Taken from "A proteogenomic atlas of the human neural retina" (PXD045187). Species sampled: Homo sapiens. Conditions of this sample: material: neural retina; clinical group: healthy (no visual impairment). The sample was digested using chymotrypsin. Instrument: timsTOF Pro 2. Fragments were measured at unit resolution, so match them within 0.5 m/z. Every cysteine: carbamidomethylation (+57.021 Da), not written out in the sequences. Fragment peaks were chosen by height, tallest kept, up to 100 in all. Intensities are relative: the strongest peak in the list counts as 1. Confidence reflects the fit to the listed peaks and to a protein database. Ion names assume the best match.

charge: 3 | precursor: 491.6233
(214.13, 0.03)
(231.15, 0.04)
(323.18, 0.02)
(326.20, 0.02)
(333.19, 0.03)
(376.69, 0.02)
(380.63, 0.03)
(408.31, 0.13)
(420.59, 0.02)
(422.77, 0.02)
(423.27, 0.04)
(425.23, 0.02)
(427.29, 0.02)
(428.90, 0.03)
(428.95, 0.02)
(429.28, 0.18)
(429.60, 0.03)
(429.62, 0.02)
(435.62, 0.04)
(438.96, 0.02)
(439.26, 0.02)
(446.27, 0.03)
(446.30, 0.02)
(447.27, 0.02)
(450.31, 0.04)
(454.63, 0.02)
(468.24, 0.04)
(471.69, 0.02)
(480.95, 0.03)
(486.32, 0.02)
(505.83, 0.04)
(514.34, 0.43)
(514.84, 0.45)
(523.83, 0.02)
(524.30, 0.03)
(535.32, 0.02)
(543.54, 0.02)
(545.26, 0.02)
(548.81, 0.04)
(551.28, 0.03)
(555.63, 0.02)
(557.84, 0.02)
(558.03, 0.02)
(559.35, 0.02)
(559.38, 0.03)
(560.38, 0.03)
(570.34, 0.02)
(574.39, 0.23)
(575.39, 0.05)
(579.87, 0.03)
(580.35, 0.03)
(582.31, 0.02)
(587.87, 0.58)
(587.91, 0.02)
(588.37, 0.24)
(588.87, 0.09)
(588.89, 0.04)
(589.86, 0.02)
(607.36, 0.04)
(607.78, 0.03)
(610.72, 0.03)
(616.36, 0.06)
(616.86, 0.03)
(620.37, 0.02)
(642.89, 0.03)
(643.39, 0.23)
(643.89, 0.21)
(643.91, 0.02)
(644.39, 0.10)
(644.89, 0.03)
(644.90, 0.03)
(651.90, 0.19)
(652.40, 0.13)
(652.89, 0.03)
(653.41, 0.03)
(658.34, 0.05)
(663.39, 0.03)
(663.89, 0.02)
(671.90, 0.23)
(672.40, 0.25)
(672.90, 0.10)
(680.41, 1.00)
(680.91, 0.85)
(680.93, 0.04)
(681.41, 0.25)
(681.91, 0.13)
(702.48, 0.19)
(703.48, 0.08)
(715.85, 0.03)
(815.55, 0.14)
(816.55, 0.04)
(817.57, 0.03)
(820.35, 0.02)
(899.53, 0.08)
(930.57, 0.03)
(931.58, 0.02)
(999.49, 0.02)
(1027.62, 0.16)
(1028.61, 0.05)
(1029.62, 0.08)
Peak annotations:
574.39	y5
702.48	y6
815.55	y7
408.31	y7²⁺
930.57	y8
1027.62	y9
514.34	y9²⁺
587.87	y10²⁺
651.90	y11²⁺
680.41	y12²⁺
446.27	b4
658.34	b6
899.53	b8
575.39	y5 13C
703.48	y6 13C
816.55	y7 13C
1028.61	y9 13C
Putative peptide: LGQFPDIKSRIAK (confidence 0.99)
Modified residues: none
Precursor mass error: -2.1 ppm
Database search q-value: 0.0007
From protein: Myc box-dependent-interacting protein 1 (BIN1, O00499)
Species: Homo sapiens
Termini: one end was not made by the enzyme
Order taken from the database: S9-K13